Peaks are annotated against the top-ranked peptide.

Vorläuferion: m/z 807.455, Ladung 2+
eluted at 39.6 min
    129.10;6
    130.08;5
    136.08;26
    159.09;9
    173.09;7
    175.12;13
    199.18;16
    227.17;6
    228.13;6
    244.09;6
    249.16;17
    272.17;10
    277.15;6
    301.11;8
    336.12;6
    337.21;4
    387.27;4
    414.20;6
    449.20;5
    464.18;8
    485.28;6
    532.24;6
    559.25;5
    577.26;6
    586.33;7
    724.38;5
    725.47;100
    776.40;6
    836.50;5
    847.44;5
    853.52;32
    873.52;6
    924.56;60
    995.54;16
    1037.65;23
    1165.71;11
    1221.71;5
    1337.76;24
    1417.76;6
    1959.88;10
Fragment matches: y7 (725.47) | y9 (924.56) | y8 (853.52) | imm Y (136.08) | y13 (1337.76) | y10 (1037.65) | a2 (249.16) | int. II-28 (199.18) | y1 (175.12) | y11 (1165.71) | int. GDQ (301.11) | int. YGDQ (464.18) | int. DQ (244.09) | b5 (577.26) | int. YGD (336.12) | int. II (227.17) | b2 (277.15) | int. GDQL (414.20) | y8-17 (836.50) | b5-18 (559.25) | b4 (449.20) | y3 (387.27)
Plausible peptides: {"IYGDQLAQPGAIIVR": "secure"}
Modifications: none
Formula: C73H120N20O21
Explained intensity: 76%
Backbone bonds with an ion: 8 of 14
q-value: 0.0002
Precursor neutral mass: 1612.895 Da

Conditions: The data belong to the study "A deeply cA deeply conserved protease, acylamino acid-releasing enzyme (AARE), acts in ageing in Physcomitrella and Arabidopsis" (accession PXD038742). Sample conditions: organism: Physcomitrella patens. Proteins were cut into peptides with trypsin. MS used: Q Exactive.